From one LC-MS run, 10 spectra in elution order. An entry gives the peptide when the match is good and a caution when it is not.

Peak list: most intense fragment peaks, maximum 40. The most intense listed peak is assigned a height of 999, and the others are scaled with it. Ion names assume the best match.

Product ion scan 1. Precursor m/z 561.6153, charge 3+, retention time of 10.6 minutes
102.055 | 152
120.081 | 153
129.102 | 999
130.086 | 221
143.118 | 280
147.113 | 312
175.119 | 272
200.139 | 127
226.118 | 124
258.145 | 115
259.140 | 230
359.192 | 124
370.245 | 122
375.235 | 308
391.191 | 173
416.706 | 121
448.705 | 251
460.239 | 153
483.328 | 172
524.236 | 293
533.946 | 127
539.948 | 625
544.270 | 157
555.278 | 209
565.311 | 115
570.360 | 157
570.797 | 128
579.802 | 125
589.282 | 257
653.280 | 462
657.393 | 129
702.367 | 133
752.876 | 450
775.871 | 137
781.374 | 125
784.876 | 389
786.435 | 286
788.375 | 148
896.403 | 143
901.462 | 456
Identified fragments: y1 +K = 147.113, y4 +TM[Oxidation]E = 524.236, y5 +E = 653.280, y13++ = 784.876, b10++ = 579.802, y1-H2O = 129.102, y1-NH3 = 130.086, y2-H2O = 258.145, y3-CH4SO = 359.192, y4-CH4SO = 460.239, y5-CH4SO = 589.282, y13-H2O++ = 775.871, b10-H2O++ = 570.797, precursor-H2O+++ = 555.278, immonium E = 102.055
Candidates, best first: {"IVQQAKEMTETM[Oxidation]EK at M+1": "50%", "none of these": "50%"}
Observed mass: 1681.824 Da (M+1 peak)

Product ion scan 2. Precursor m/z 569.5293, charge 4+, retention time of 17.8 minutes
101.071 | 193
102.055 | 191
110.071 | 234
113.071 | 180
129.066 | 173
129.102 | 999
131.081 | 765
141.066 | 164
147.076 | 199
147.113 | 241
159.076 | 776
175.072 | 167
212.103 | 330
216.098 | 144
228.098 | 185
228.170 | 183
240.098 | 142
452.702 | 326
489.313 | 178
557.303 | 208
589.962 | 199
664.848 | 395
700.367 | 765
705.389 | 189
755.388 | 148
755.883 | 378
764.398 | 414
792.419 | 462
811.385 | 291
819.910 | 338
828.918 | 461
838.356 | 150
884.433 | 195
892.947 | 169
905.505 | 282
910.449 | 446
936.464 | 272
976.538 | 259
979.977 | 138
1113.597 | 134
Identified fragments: y1 +K = 147.113, y4 +VSR = 489.313, y6 +SE = 705.389, y7 +S = 792.419, y8 +L = 905.505, y9 +A = 976.538, y10 +H = 1113.597, y10++ = 557.303, y12++ +SQ = 664.848, y13++ +A = 700.367, y14++ +Q = 764.398, y15++ +Q[Deamidated] = 828.918, y16++ +Q = 892.947, y17++ +S = 936.464, y18++ +S = 979.977, b2 +AS = 159.076, y1-H2O = 129.102, y14-H2O++ = 755.388, y14-NH3++ = 755.883, y15-H2O++ = 819.910, y16-NH3++ = 884.433, b2-H2O = 141.066, b3-H2O = 212.103, a2 = 131.081, internal SS-CO = 147.076, internal SS = 175.072, internal SQ = 216.098, immonium Q = 101.071, immonium E = 102.055, immonium H = 110.071
Candidates, best first: {"ASASSSQQ[Deamidated]QASQHALSSEVSRK": "85%", "ASASSSQ[Deamidated]QQASQHALSSEVSRK": "10%"}
Error: +2.0 ppm
Bond coverage: 15 of 21
Observed mass: 2274.088 Da

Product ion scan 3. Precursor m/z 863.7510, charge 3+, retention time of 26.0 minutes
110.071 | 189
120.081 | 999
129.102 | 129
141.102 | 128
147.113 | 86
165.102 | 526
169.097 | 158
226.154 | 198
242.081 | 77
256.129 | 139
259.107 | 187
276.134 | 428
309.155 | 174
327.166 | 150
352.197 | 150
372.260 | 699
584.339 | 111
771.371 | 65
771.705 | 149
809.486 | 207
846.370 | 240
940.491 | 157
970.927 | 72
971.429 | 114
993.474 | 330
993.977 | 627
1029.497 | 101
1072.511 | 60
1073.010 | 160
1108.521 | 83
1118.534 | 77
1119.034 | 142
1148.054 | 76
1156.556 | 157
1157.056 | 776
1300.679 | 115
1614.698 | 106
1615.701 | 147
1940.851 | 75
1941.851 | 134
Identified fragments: y1 +K = 147.113, y3 +PK = 372.260, y5 +PD = 584.339, y7 +PK = 809.486, y12 = 1300.679, y18++ = 993.474, y20++ +SA = 1072.511, y22++ +PA = 1156.556, y22+++ = 771.371, b2 +FQ = 276.134, y1-H2O = 129.102, b2-NH3 = 259.107, internal PAS = 256.129, internal PASA = 327.166, immonium F = 120.081, y22+++ isotope = 771.705, y18++ isotope = 993.977, y20++ isotope = 1073.010, y22++ isotope = 1157.056
Candidates, best first: {"FQPASAPAEDC[Carbamidomethyl]ISSSTEPKPDPKK at M+2": "90%"}
Bond coverage: 8 of 23
Observed mass: 2588.231 Da (M+2 peak)

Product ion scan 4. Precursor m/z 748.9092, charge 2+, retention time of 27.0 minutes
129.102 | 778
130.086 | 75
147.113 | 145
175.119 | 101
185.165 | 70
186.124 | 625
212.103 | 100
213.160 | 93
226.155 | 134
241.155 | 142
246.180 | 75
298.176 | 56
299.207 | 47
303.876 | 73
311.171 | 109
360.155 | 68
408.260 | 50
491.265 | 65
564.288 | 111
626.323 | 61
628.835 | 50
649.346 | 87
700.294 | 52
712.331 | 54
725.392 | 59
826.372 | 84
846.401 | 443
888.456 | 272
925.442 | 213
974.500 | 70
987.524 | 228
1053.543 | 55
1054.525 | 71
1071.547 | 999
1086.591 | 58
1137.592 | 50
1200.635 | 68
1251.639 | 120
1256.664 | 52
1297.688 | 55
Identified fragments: y1 +K = 147.113, y2 +V = 246.180, y4 +MN = 491.265, y7 +PEE = 846.401, y8 +K = 974.500, y9 +P = 1071.547, y11 +GK = 1256.664, y11++ = 628.835, b2 +[Formyl]-VL = 241.155, b3 +G = 298.176, b10 = 1137.592, b11 +N = 1251.639, b11++ = 626.323, y1-H2O = 129.102, y1-NH3 = 130.086, y9-H2O = 1053.543, y9-NH3 = 1054.525, b4-H2O = 408.260, a2 = 213.160, internal GK = 186.124, internal KP = 226.155, internal LGK = 299.207, internal PEEMNV = 700.294, internal PKPEEM = 712.331
Candidates, best first: {"[Formyl]-VLGKPKPEEMNVK": "85%", "none of these": "15%"}
Error: -2.0 ppm
Bond coverage: 9 of 12
Observed mass: 1495.804 Da

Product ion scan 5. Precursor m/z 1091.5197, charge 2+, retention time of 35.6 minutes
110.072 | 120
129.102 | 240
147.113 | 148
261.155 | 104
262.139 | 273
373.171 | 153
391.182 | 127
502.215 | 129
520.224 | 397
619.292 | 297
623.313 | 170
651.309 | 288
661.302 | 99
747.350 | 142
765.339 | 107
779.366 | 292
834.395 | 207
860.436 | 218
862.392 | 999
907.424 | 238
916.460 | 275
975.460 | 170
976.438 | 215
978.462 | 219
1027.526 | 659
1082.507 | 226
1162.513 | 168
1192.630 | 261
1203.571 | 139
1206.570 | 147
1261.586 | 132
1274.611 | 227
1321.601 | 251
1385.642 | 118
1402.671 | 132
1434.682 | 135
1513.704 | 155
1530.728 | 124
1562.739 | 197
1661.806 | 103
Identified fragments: y1 +K = 147.113, y3 +GG = 261.155, y7 = 765.339, y8 +P = 862.392, y9 +N = 976.438, y10 +W = 1162.513, y11 +V = 1261.586, y1-H2O = 129.102, b11-H2O++ = 651.309, precursor-NH3++ = 1082.507
Candidates, best first: {"VSKEEM[Oxidation]TVVWNPPEYDGGK at M+1": "90%"}
Bond coverage: 7 of 18
Observed mass: 2181.025 Da (M+1 peak)

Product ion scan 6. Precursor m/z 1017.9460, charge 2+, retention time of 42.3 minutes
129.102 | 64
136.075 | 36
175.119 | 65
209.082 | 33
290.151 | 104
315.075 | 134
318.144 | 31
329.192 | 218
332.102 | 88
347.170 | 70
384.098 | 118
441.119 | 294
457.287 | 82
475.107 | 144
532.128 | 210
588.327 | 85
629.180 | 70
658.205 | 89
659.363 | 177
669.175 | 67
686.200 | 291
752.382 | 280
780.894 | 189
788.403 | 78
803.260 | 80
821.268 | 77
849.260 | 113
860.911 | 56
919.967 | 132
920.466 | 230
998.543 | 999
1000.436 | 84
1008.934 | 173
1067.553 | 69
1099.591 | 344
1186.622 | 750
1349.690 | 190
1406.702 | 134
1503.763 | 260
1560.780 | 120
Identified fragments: y1 +R = 175.119, y3 +GP = 329.192, y4 +K = 457.287, y5 +M = 588.327, y6 +A = 659.363, y7 +E = 788.403, y9 +PL = 998.543, y10 +T = 1099.591, y11 +S = 1186.622, y12 +Y = 1349.690, y13 +G = 1406.702, y14 +P = 1503.763, y14++ = 752.382, y15 +G = 1560.780, y15++ = 780.894, y16++ +C[Carbamidomethyl] = 860.911, b3 +C[Carbamidomethyl]GN[Ammonia-loss] = 315.075, b4 +C[Carbamidomethyl] = 475.107, b5 +G = 532.128, b6 +P = 629.180, b7 +G = 686.200, b8 +Y = 849.260, b7-NH3 = 669.175, a7 = 658.205, a8 = 821.268, precursor-H2O++ = 1008.934, internal PGY = 318.144, immonium Y = 136.075
Candidates, best first: {"C[Carbamidomethyl]GN[Ammonia-loss]C[Carbamidomethyl]GPGYSTPLEAMKGPR": "75%", "none of these": "25%"}
Observed mass: 2033.877 Da

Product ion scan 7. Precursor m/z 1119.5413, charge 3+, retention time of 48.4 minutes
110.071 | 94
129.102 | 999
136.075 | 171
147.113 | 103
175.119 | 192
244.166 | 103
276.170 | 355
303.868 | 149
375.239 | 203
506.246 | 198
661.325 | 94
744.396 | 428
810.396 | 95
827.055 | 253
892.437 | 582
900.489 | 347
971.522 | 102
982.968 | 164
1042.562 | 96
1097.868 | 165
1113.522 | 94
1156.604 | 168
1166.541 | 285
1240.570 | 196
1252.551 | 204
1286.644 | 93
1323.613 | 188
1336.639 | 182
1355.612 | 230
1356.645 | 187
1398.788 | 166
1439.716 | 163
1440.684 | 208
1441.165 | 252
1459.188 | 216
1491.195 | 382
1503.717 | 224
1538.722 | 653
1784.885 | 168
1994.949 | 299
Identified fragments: y1 +R = 175.119, y8 = 744.396, y10 +GV = 900.489, y11 +A = 971.522, y12 +A = 1042.562, y13 +N = 1156.604, y16 +M[Oxidation]AE = 1503.717, y24++ = 1240.570, y26++ +TE = 1355.612, b2 +FK = 276.170, b3 +V = 375.239, b29++ = 1491.195, y16-CH4SO = 1439.716, b12-NH3 = 1323.613, b30-H2O++ = 1538.722, precursor-CH4SO+++ = 1097.868, precursor-NH3+++ = 1113.522, immonium H = 110.071, immonium Y = 136.075
Candidates, best first: {"FKVTGLTEGN[Deamidated]EYEFHVM[Oxidation]AENAAGVGPASGISR at M+1": "75%", "FKVTGLTEGNEYEFHVM[Oxidation]AENAAGVGPASGISR at M+2": "15%"}
Observed mass: 3355.602 Da (M+1 peak)

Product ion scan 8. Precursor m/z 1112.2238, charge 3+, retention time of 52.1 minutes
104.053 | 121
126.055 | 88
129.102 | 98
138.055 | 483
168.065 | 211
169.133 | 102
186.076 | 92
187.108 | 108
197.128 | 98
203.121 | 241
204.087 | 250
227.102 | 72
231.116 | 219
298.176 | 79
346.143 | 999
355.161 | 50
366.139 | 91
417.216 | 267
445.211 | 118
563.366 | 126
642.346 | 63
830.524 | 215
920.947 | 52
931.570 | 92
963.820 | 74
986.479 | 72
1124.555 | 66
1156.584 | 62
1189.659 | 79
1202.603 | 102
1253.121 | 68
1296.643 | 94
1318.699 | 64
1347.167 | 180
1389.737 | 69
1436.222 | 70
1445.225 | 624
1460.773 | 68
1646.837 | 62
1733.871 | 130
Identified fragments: y4 = 563.366, y7 +PAV = 830.524, y8 +T = 931.570, y10 +EE = 1189.659, y11 +E = 1318.699, y12 +A = 1389.737, y13 +A = 1460.773, y15 +GE = 1646.837, y16 +S = 1733.871, y21++ = 1124.555, y23++ +GV = 1202.603, y24++ +T = 1253.121, y25++ +S = 1296.643, y26++ +T = 1347.167, y28++ +PV = 1445.225, b2 +MV = 231.116, b3 +D = 346.143, b4 +V = 445.211, y1-H2O = 129.102, y28-H2O++ = 1436.222, a2 = 203.121, a4 = 417.216, internal VP-CO = 169.133, internal VS = 187.108, internal VP = 197.128, internal PVT = 298.176, immonium M = 104.053
Candidates, best first: {"MVDVPVTSTGVQTDAVSGEAAEEETPAVFIRK at M+1": "99%"}
Bond coverage: 17 of 31
Observed mass: 3333.650 Da (M+1 peak)

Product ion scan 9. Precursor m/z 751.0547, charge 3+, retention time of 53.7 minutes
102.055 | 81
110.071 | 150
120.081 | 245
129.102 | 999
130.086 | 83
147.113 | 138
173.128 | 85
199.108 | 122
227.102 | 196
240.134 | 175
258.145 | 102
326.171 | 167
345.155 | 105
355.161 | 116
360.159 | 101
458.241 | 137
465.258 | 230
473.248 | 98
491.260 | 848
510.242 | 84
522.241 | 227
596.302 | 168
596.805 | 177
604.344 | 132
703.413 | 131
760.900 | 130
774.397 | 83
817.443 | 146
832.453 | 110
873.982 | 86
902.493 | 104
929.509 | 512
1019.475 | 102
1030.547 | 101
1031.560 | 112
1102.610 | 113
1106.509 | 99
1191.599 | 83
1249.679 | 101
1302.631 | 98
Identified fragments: y1 +K = 147.113, y6 = 774.397, y7 +K = 902.493, y9 +SL = 1102.610, y10 +F = 1249.679, y13++ +AEA = 760.900, y14++ +L = 817.443, y15++ +L = 873.982, b2 +EK = 258.145, y1-H2O = 129.102, y1-NH3 = 130.086, b2-H2O = 240.134, b3-H2O = 355.161, a1 = 102.055, internal DML = 360.159, immonium F = 120.081
Candidates, best first: {"EKDMLLAEAFSLKQQLEEK at M+1": "90%"}
Bond coverage: 9 of 18
Observed mass: 2250.142 Da (M+1 peak)

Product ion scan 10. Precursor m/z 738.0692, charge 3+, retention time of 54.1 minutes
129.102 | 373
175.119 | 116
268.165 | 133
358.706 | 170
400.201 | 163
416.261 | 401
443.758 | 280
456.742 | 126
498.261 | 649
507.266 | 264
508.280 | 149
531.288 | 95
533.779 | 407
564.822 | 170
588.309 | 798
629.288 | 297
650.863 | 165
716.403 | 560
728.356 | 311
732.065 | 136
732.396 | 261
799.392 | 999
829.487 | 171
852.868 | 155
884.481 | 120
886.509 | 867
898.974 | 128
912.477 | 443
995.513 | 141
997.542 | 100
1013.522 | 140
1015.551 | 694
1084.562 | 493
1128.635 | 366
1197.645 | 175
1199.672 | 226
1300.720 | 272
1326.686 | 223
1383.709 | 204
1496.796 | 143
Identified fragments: y1 +R = 175.119, y4 +LAG = 416.261, y5 +D = 531.288, y6 +G = 588.309, y7 +K = 716.403, y7++ = 358.706, y8 +L = 829.487, y9 +G = 886.509, y9++ = 443.758, y10 +E = 1015.551, y10++ = 508.280, y11 +L = 1128.635, y11++ = 564.822, y12 +A = 1199.672, y13 +T = 1300.720, y13++ = 650.863, b5 = 629.288, b6 +V = 728.356, b7 +A = 799.392, b7++ = 400.201, b8 +I = 912.477, b8++ = 456.742, b9 +T = 1013.522, b9++ = 507.266, b10 +A = 1084.562, b11 +L = 1197.645, b12 +E = 1326.686, b13 +G = 1383.709, b14 +L = 1496.796, b17++ +KGD = 898.974, y10-H2O = 997.542, b9-H2O = 995.513, b9-H2O++ = 498.261, b10-H2O++ = 533.779, a8 = 884.481, precursor-H2O+++ = 732.065, precursor-NH3+++ = 732.396
Candidates, best first: {"REVEN[Deamidated]VAITALEGLKGDLAGR": "90%"}
Error: -0.1 ppm
Bond coverage: 14 of 20
Observed mass: 2211.186 Da

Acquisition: The sample comes from Homo sapiens. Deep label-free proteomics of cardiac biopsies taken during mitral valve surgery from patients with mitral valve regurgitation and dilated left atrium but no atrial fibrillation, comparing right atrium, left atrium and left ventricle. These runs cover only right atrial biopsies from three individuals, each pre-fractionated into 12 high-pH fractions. Experimental condition: material: right atrium biopsy; clinical group: mitral valve regurgitation; fraction: 10. Digested with trypsin. Spectra from Q Exactive, fragmentation method HCD.